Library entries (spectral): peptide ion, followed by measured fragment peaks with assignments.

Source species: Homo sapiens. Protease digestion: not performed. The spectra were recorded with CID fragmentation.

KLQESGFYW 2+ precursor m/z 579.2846
561.371;10000 412.320;7407 953.470;6470 [b8+] 394.309;5439 790.407;2542 [b7+]
368.159;2123 [y2+] 188.070;1218 205.097;1172 [y1+] 178.246;663 788.322;598 [y6+]
499.287;591 [b4+] 749.381;569 301.140;510 659.283;482 [y5+] 370.244;470 [b3+]
748.379;468 747.377;319 975.529;304 896.449;302 563.071;298
408.194;240 357.067;231 643.340;230 [b6+] 935.460;219 [b8-H2O+] 355.068;213
556.776;211 952.473;208 916.384;171 [y7+] 477.239;167 [b8++] 521.255;166
261.126;165 586.318;156 [b5+] 561.768;130 556.281;129
Probability: 99%

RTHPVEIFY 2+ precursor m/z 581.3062
417.234;10000 [b7++] 833.460;9072 [b7+] 490.768;8984 [b8++] 563.373;5659 178.245;4880
476.770;3865 329.149;3376 [y2+] 412.319;3208 720.378;3093 [b6+] 360.692;2881 [b6++]
395.214;2673 [b3+] 767.395;1909 [y6+] 414.326;1871 396.317;1708 394.309;1704
591.336;1361 [b5+] 980.521;868 [b8+] 178.255;818 403.237;756 565.072;687
563.525;670 459.333;669 561.776;510 564.005;507 833.542;502
690.827;494 700.366;470 563.711;447 358.067;416 523.760;414
564.062;411 791.298;409 563.308;408 481.761;405 [b8-H2O++] 285.379;360
304.906;350 195.155;349 161.804;338 851.328;337 308.839;334
181.137;324 159.247;294
Probability: 99%

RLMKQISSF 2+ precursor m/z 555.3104
770.468;10000 [b6+] 151.087;7300 178.252;6860 537.301;4426 415.255;3984
481.774;3813 529.328;3665 [b4+] 401.233;3469 [b3+] 657.386;3425 [b5+] 178.242;2349
458.772;2202 742.476;2130 [a6+] 857.499;1918 [b7+] 529.040;1282 473.269;1262 [b8++ M+1]
463.765;1245 [b8-H2O++] 455.254;1243 726.411;1216 472.771;1172 [b8++] 537.042;1171
418.259;1165 253.118;1161 [y2+] 538.012;1119 151.094;1106 709.693;954
839.489;938 [b7-H2O+] 573.705;932 454.761;889 590.705;837 496.492;756
856.720;753 591.735;735 537.927;732 573.766;710 532.307;700
459.872;692 292.271;682 279.553;664 645.312;646 304.129;645
532.761;645 363.706;637 322.139;629 [y3-H2O+] 420.749;616 278.499;591
419.879;591 317.195;589 329.119;573 192.253;537 158.882;489
152.133;479 193.686;470
Probability: 99%